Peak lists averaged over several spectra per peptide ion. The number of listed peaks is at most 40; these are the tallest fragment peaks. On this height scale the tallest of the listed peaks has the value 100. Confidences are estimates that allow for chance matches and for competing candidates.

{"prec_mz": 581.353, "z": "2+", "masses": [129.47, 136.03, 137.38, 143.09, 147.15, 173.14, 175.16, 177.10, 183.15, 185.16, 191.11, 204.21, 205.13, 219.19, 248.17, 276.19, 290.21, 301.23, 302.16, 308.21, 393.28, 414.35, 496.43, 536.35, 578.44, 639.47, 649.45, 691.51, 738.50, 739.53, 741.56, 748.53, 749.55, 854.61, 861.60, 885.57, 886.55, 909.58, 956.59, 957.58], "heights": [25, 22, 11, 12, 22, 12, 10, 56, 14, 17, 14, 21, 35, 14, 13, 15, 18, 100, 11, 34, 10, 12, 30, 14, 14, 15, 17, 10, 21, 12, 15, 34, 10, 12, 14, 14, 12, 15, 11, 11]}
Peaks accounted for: y3 at 301.23, b3 at 308.21, b7 at 748.53, y5-NH3 or y9^2 at 496.43, y1 at 147.15, y2 at 204.21, b3-H2O at 290.21, b6 at 649.45, y7 at 741.56, b5 at 536.35, b8 at 861.60, y8 at 854.61, a2 at 143.09, y4 at 414.35, a4 at 393.28, b7+i at 749.55
Match: GLHIDLVLPGK (prob. 99%)
Modifications: none; Chemical formula: C54H92N14O14; Share of listed intensity explained: 48%; Residues whose order the peaks leave open: G1-H3

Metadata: The sample material stems from Zea mays. Fragment ions were generated by HCD. Expect fragment mass errors of up to 0.5 m/z.